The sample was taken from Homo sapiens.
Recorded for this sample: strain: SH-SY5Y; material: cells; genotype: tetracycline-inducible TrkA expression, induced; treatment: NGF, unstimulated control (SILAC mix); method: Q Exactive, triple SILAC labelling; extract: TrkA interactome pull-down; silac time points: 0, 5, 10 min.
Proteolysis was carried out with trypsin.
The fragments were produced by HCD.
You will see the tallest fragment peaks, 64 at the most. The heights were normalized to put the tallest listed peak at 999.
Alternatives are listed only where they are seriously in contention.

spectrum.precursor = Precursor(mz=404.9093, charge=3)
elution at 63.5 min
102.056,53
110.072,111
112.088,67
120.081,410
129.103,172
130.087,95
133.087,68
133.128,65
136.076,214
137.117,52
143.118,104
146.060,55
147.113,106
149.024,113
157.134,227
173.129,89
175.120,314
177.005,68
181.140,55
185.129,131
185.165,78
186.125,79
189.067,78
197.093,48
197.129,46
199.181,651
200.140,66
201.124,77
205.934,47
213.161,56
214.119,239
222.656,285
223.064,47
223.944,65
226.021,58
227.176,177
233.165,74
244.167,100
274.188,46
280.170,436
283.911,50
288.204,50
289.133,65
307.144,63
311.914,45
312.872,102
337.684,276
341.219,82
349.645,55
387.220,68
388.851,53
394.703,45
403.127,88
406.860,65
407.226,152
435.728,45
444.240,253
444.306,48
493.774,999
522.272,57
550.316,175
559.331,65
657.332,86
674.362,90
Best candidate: LIVNVN(+0.98)DLRR (prob. 99%)
Error: +6.1 ppm
Share of listed intensity explained: 53%
Protein's organism: Homo sapiens
Order taken from the database: L8-R9
Explained peaks:
102.056,53 <?>
110.072,111 <?>
112.088,67 <R-NH3 immonium>
120.081,410 <?>
129.103,172 <?>
130.087,95 <?>
133.087,68 <?>
133.128,65 <?>
136.076,214 <?>
137.117,52 <?>
143.118,104 <?>
146.060,55 <?>
147.113,106 <?>
149.024,113 <?>
157.134,227 <?>
173.129,89 <?>
175.120,314 <y1+>
177.005,68 <?>
181.140,55 <?>
185.129,131 <?>
185.165,78 <int. IV-CO>
186.125,79 <int. VN-CO>
189.067,78 <?>
197.093,48 <?>
197.129,46 <?>
199.181,651 <a2+>
200.140,66 <?>
201.124,77 <?>
205.934,47 <?>
213.161,56 <int. IV>
214.119,239 <int. VN>
222.656,285 <y3++>
223.064,47 <?>
223.944,65 <?>
226.021,58 <?>
227.176,177 <b2+>
233.165,74 <?>
244.167,100 <?>
274.188,46 <?>
280.170,436 <y4++>
283.911,50 <?>
288.204,50 <?>
289.133,65 <?>
307.144,63 <?>
311.914,45 <?>
312.872,102 <?>
337.684,276 <y5++>
341.219,82 <?>
349.645,55 <?>
387.220,68 <y6++>
388.851,53 <?>
394.703,45 <?>
403.127,88 <?>
406.860,65 <?>
407.226,152 <?>
435.728,45 <y7-NH3++>
444.240,253 <y7++>
444.306,48 <y3+>
493.774,999 <y8++>
522.272,57 <?>
550.316,175 <y9++>
559.331,65 <y4+>
657.332,86 <y5-NH3+>
674.362,90 <y5+>